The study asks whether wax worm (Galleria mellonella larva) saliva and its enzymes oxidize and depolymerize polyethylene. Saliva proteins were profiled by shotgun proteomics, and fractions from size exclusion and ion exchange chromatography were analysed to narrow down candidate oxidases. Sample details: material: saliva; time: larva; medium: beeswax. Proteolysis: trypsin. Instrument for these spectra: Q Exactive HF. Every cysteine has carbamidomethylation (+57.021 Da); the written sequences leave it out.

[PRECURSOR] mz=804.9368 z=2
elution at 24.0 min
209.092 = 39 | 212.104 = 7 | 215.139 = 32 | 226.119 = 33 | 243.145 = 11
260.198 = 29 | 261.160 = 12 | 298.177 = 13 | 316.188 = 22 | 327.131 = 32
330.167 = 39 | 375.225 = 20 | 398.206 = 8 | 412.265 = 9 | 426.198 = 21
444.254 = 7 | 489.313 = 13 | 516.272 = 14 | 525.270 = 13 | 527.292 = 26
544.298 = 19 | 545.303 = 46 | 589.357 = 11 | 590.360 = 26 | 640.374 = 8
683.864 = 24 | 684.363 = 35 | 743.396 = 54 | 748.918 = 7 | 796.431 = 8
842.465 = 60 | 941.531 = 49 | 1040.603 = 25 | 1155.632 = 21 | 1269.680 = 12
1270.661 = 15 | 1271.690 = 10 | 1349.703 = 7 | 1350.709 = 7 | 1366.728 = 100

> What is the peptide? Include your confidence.
NKPNDVVVGAVGHFR - confident, 99%

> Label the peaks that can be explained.
int. PN 212.104; b(2)-NH3 226.119; b(2) 243.145; int. PND 327.131; int. PNDV 426.198; y(4) 516.272; int. PNDVV 525.270; y(13)^2 683.864; y(13)^2 13C 684.363; y(7) 743.396; p-NH3^2 796.431; y(8) 842.465; y(9) 941.531; y(10) 1040.603; y(11) 1155.632; y(12) 1269.680; b(13)-NH3 1270.661; y(13)-NH3 1349.703; y(13)-NH3 13C 1350.709; y(13) 1366.728